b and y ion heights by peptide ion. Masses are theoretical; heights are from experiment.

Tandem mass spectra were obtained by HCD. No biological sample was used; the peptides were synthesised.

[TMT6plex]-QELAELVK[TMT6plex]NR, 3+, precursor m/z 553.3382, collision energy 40
175.119	72	y1
289.162	11	y2
323.714	4	y3^2
358.229	39	b1
373.248	9	y4^2
429.790	59	y5^2
487.271	89	b2
494.311	5	y6^2
529.830	13	y7^2
586.372	43	y8^2
600.355	65	b3
646.420	15	y3
650.893	27	y9^2
671.393	62	b4
685.426	24	b8^2
742.448	44	b9^2
745.488	23	y4
800.435	100	b5
858.572	18	y5
913.519	33	b6
987.615	19	y6
1012.588	19	b7
1058.652	28	y7
1171.736	16	y8
1300.779	20	y9

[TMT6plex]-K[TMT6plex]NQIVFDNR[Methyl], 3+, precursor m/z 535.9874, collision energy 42
189.135	22	y1
294.218	5	b1^2
303.178	100	y2
351.239	10	b2^2
415.268	49	b3^2
418.204	3	y3
471.810	26	b4^2
521.345	15	b5^2
565.273	6	y4
587.428	2	b1
594.879	3	b6^2
652.392	16	b7^2
664.341	10	y5
701.471	2	b2
709.414	1	b8^2
777.425	4	y6
829.530	2	b3
905.484	2	y7
1019.527	3	y8

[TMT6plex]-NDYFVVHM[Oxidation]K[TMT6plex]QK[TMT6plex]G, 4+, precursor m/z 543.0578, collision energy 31
401.574	50	y6^3
459.240	25	b2
459.810	50	y4^2
533.328	50	y5^2
601.858	100	y6^2
622.303	50	b3
651.392	50	y7^2
769.372	75	b4
868.440	75	b5
967.509	25	b6

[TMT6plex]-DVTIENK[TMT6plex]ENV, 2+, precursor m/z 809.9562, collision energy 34
345.197	100	b1
444.266	31	b2
545.313	38	b3
629.874	9	b7^2
658.397	13	b4
694.395	15	b8^2
718.430	7	y4
751.417	13	b9^2
787.440	18	b5
832.473	11	y5
901.483	6	b6
961.515	10	y6
1074.599	6	y7
1175.647	8	y8
1274.715	5	y9

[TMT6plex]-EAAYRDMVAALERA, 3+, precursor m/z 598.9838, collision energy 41
246.156	22	y2
359.213	36	b1
375.199	3	y3
430.250	38	b2
488.283	7	y4
501.287	100	b3
559.320	13	y5
566.301	4	y10^2
630.357	25	y6
647.832	7	y11^2
664.350	36	b4
683.351	8	y12^2
718.869	18	y13^2
729.425	7	y7
775.398	8	b12^2
860.466	8	y8
975.493	3	y9
1131.594	4	y10
1436.731	2	y13

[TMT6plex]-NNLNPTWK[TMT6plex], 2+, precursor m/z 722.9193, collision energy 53
344.213	100	b1
376.276	41	y1
458.256	93	b2
562.355	19	y2
571.340	17	b3
663.403	6	y3
685.383	17	b4
760.456	7	y4

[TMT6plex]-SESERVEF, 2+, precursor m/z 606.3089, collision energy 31
166.086	10	y1
409.714	57	b5^2
446.245	20	b2
459.248	8	b6^2
523.769	84	b7^2
533.277	100	b3
550.298	20	y4
662.319	26	b4
679.341	8	y5
766.373	26	y6
895.416	14	y7

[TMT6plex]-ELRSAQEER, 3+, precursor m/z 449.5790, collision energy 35
175.119	100	y1
281.135	3	y4^2
304.162	77	y2
314.703	25	b3^2
358.219	9	b4^2
359.213	34	b1
393.737	9	b5^2
433.204	14	y3
457.766	28	b6^2
472.297	12	b2
494.762	70	y8^2
522.288	92	b7^2
561.263	22	y4
586.809	54	b8^2
632.300	12	y5
719.332	20	y6
875.433	2	y7

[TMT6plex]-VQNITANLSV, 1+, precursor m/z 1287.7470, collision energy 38
329.239	51	b1
457.297	55	b2
571.340	100	b3
684.424	39	b4
785.472	34	b5
856.509	17	b6
970.552	23	b7
1083.636	3	b8

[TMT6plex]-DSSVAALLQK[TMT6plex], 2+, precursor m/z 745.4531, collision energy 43
345.197	48	b1
376.276	56	y1
432.229	27	b2
486.326	5	y7^2
504.334	47	y2
519.261	67	b3
617.418	36	y3
618.330	57	b4
689.367	88	b5
730.502	18	y4
760.404	100	b6
801.540	18	y5
872.577	16	y6
873.488	47	b7
971.645	4	y7
986.572	16	b8
1058.677	2	y8
1114.631	5	b9
1145.709	4	y9